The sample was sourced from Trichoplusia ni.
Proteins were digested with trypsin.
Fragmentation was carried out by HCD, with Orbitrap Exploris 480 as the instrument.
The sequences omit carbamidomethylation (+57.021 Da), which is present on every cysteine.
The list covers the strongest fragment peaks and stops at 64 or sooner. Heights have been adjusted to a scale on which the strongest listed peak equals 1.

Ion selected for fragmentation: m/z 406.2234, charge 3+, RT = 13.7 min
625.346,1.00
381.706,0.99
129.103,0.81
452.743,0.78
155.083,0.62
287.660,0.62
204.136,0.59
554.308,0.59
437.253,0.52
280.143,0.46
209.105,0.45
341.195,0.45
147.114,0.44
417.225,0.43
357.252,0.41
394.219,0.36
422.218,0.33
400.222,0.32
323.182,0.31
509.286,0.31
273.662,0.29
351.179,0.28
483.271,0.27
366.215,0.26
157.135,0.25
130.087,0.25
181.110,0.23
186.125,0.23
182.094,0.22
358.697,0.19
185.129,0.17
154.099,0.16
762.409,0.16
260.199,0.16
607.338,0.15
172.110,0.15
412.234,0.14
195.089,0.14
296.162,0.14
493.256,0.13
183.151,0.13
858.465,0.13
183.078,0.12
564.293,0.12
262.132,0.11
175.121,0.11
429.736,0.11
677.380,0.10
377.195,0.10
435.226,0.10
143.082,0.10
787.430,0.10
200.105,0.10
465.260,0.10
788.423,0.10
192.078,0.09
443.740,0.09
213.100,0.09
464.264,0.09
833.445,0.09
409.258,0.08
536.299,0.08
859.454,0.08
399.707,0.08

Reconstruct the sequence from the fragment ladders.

A precursor at m/z 406.2234 with charge 3+ means a neutral mass of 1215.648 Da.

y ions in order from the C-terminus, measured from water plus a proton (19.018):
y1 147.114: +128.096 = K
y2 204.136: +57.022 = G
y3 341.195: +137.059 = H
y4 412.234: +71.039 = A
y5 483.271: +71.037 = A
y6 554.308: +71.037 = A
y7 625.346: +71.038 = A
y8 762.409: +137.063 = H
y9 833.445: +71.036 = A
Last y -> MH+ (whole peptide): 383.21 = residues not identified by this step

From these steps alone: [gap 383.21]AHAAAAHGK.

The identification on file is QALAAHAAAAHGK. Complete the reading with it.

Gap 383.21 -> QALA (383.217)
Whole peptide: calculated 1215.647 Da, measured 1215.648.

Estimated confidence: secure
Assignments: 147.114 y1, 204.136 y2, 341.195 y3, 412.234 y4, 483.271 y5, 554.308 y6, 625.346 y7, 762.409 y8, 381.706 y8^2+, 833.445 y9, 417.225 y9^2+, 452.743 y10^2+, 509.286 y11^2+, 200.105 b2, 129.103 y1-H2O, 130.087 y1-NH3, 186.125 y2-H2O, 182.094 b2-H2O, 183.078 b2-NH3, 296.162 b3-NH3, 366.215 b4-H2O, 437.253 b5-H2O, 287.660 b6-H2O^2+, 323.182 b7-H2O^2+, 358.697 b8-H2O^2+, 787.430 b9-H2O, 394.219 b9-H2O^2+, 858.465 b10-H2O, 859.454 b10-NH3, 429.736 b10-H2O^2+, 172.110 a2, 400.222 p-H2O^3+, 143.082 AA internal, 157.135 AL-CO internal, 181.110 AH-CO internal, 185.129 AL internal, 195.089 HG internal, 209.105 AH internal, 280.143 AAH internal, 351.179 AAHA internal